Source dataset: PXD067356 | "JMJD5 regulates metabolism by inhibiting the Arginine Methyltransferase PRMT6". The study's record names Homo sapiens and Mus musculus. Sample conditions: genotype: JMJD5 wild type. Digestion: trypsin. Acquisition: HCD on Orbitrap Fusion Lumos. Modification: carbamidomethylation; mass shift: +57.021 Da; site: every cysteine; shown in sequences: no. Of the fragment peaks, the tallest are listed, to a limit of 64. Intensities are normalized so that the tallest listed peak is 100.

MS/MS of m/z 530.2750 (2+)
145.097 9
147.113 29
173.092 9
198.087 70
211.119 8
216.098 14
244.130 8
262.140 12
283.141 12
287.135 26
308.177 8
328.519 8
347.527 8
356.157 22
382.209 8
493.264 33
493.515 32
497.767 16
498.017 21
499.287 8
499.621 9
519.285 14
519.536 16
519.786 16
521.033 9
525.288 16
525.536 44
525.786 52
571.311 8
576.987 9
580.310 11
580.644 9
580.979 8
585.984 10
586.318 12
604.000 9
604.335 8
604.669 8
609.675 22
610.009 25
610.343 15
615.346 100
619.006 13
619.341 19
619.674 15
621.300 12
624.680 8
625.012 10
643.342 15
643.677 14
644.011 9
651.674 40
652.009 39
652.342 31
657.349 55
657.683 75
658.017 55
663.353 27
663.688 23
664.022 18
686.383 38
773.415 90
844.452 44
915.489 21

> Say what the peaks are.
- y1, 147.113
- b2-H2O, 198.087
- b2, 216.098
- int. PAN, 283.141
- b3, 287.135
- y6^2, 308.177
- b4-H2O, 356.157
- int. PANV, 382.209
- y6, 615.346
- y7, 686.383
- y8, 773.415
- y9, 844.452
- y10, 915.489

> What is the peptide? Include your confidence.
(carb)-TAASAPANVSK - good, 85%

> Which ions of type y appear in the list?
y1, y6, y7, y8, y9 and y10.

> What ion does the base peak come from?
m/z 615.346 corresponds to y6, i.e. the last 6 residues (PANVSK), charge 1+.

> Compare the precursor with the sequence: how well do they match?
The theoretical value, m/z 530.2751, yields a relative error of -0.2 ppm.

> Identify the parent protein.
RalBP1-associated Eps domain-containing protein 1 (REPS1, Q96D71, Homo sapiens), residues 681 to 691.